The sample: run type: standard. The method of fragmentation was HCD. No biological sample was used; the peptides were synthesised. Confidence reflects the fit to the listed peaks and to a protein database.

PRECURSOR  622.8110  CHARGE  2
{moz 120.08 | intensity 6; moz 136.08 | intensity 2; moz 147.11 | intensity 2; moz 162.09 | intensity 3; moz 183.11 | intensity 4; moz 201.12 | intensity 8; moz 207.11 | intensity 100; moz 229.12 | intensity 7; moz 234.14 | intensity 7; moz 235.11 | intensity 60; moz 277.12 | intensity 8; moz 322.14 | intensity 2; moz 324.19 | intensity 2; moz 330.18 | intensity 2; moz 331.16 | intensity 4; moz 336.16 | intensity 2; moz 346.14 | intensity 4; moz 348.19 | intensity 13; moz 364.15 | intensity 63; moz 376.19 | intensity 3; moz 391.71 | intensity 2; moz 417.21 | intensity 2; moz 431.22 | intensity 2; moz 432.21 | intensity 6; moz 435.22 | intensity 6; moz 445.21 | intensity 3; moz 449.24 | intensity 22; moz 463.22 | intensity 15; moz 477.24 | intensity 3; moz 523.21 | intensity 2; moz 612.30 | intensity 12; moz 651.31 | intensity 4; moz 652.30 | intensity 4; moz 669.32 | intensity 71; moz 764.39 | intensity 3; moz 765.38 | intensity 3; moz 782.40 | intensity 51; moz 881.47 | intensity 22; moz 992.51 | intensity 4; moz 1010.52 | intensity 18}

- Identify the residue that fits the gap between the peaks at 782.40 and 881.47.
  The residue matching the gap of 99.07 is valine (V), residue mass 99.07.

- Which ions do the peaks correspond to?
  147.11 = y1+, 234.14 = y2+, 348.19 = y3+, 449.24 = y4+, 612.30 = y5+, 669.32 = y6+, 782.40 = y7+, 391.71 = y7++, 881.47 = y8+, 1010.52 = y9+, 235.11 = b2+, 364.15 = b3+, 463.22 = b4+, 330.18 = y3-H2O+, 331.16 = y3-NH3+, 431.22 = y4-H2O+, 432.21 = y4-NH3+, 651.31 = y6-H2O+, 652.30 = y6-NH3+, 764.39 = y7-H2O+, 765.38 = y7-NH3+, 992.51 = y9-H2O+, 346.14 = b3-H2O+, 445.21 = b4-H2O+, 207.11 = a2+, 336.16 = a3+, 435.22 = a4+, 201.12 = int EV-CO, 229.12 = int EV, 277.12 = int FE, 322.14 = int GYT, 376.19 = int FEV, 120.08 = imm(F), 136.08 = imm(Y)

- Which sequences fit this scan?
  SFEVLGYTNSK
Estimated probability: 0.99

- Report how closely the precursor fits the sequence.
  The mass error is -0.8 ppm, as the calculated m/z is 622.8115.

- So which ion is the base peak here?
  The ion observed at m/z 207.11 is a2+. It represents the first 2 residues (SF), charge 1+, minus CO.